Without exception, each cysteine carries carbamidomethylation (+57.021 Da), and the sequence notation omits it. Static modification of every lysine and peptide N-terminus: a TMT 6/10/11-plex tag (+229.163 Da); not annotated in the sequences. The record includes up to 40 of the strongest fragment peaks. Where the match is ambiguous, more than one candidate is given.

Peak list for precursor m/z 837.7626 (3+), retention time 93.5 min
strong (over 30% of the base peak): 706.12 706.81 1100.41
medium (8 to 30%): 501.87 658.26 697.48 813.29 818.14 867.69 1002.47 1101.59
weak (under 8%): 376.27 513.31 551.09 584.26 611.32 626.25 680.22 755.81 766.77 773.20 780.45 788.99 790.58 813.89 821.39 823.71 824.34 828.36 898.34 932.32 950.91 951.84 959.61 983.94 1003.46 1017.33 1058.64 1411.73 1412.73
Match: QGPVS(ph)PGPAPPPSFIM(ox)SYK - very high, 99%
Chemical formula: C107[13C]8H178N23[15N]2O33PS | Precursor error: -1.1 ppm | Measured neutral mass: 2510.266 Da | Residues whose order the peaks leave open: Q1-V4, P6-G7, P8-A9, P11-F14, S17-Y18
Peak identities:
376.27: y1+
626.25: y3+
773.20: y4+
658.26: y9++
1411.73: y10+
706.12: y10++
790.58: y12++
867.69: y14++
950.91: y15++
611.32: b4+
932.32: b7+
1100.41: b9+
813.29: b14++
697.48: y10-H2O++
1002.47: b9-H3PO4+
501.87: b9-H3PO4++
1003.46: b9-H3PO4+ 13C
1101.59: b9+ 13C
1412.73: y10+ 13C

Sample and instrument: The sample was obtained from Homo sapiens. Sample details: strain: HEK293T; material: cells; extract: phosphopeptide enrichment (Fe-NTA); fraction: 1. The digest was prepared with trypsin. Acquisition details: instrument Orbitrap Fusion Lumos, fragmentation CID. Fragment masses are of low resolution, good to about 0.5 m/z.